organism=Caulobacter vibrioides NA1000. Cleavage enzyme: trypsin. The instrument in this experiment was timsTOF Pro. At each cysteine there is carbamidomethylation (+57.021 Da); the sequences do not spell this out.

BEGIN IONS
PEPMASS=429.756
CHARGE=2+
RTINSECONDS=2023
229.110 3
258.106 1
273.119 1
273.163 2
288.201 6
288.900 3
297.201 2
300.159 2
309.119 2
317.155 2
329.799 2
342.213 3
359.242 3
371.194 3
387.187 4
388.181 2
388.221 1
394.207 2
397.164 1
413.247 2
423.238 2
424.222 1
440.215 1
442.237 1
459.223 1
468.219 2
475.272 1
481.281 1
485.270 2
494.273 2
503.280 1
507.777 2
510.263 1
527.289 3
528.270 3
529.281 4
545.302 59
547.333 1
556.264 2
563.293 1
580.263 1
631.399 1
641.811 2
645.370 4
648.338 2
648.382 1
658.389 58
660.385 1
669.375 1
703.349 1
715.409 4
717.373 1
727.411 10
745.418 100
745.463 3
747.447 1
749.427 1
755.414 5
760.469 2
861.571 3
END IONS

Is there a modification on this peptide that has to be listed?
No, nothing to report.

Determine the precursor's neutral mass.
The value is 857.497 Da, the product of (m/z − 1.00728) and 2.

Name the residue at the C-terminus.
Arginine, written R.

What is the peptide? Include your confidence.
LSLDAALR
P(correct): 0.99

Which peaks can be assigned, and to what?
int(DAA) (258.106), y2 (288.201), y3-17 (342.213), y3 (359.242), int(LDAA) (371.194), int(SLDA) (387.187), y4-17 (413.247), y5-18 (527.289), y5-17 (528.270), y5 (545.302), y6 (658.389), y7-18 (727.411), y7 (745.418)

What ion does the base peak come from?
m/z: 745.418 | Ion: y7 | Description: the last 7 residues (SLDAALR), charge 1+